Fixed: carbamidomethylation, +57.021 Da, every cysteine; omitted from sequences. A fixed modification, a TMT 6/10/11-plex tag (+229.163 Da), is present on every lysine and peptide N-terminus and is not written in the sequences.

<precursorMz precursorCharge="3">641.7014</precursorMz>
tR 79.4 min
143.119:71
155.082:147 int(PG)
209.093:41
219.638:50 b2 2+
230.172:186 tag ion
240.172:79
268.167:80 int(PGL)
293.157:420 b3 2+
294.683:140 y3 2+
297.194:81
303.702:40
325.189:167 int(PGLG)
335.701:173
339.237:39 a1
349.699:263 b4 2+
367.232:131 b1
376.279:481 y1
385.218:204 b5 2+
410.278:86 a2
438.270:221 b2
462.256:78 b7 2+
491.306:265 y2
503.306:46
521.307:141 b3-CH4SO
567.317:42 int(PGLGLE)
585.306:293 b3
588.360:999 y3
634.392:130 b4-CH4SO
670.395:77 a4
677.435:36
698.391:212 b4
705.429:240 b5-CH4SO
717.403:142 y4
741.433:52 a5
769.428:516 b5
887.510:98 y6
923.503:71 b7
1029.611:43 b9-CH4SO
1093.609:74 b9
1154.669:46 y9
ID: HAM(ox)IAPGLGLEPDK, 0.99
Mods: oxidation on M3
Chemical formula: C80[13C]8H145N19[15N]2O24S
Calculated mass: 1922.0701 Da
Precursor mass error: +6.4 ppm
Bonds covered: 12 of 13
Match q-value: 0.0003
From protein: Aldehyde oxidase and xanthine dehydrogenase molybdopterin binding (Dhaf_3146, B8G1B6)
Residues: 397-410
Organism: Desulfitobacterium hafniense
Neutral mass: 1922.082 Da
Residues whose order the peaks leave open: P6-G7

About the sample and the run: The sample comes from Desulfitobacterium hafniense DCB-2. The sample: strain: DCB-2; material: cells; extract: OFF-Gel peptide fraction; fraction: 05. The proteins underwent trypsin digestion. The instrument was Orbitrap Fusion Lumos, and the fragmentation method was HCD.